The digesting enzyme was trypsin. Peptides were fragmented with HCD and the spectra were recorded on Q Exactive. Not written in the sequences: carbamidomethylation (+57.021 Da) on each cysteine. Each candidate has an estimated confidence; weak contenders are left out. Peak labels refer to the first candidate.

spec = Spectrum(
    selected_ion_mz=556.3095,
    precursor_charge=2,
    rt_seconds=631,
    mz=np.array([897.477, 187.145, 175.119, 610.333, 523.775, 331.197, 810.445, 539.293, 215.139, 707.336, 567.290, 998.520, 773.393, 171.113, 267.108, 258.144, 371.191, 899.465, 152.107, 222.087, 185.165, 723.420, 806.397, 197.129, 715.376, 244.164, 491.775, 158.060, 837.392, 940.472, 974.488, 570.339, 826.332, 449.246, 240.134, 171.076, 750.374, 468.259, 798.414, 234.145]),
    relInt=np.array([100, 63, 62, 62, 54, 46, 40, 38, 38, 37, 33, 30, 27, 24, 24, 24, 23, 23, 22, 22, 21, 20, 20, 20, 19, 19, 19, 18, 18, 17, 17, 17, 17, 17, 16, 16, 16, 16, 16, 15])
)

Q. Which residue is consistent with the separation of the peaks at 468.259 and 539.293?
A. A gap of 71.034 fits alanine (A), residue mass 71.037.

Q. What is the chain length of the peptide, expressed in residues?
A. It contains 11 residues.

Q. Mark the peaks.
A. y2+ (234.145); y3+ (331.197); y4+ (468.259); y5+ (539.293); y6+ (610.333); y7+ (723.420); y8+ (810.445); y9+ (897.477); y9++ (449.246); y10+ (998.520); b2+ (215.139); b2-H2O+ (197.129); b4-H2O+ (371.191); a2+ (187.145)

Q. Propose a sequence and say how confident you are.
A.
#1 LTSSIAAHPSK: 99%

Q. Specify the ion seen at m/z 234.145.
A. m/z: 234.145 | Ion: y2+ | Description: the last 2 residues (SK), charge 1+

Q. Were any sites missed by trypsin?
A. It has none.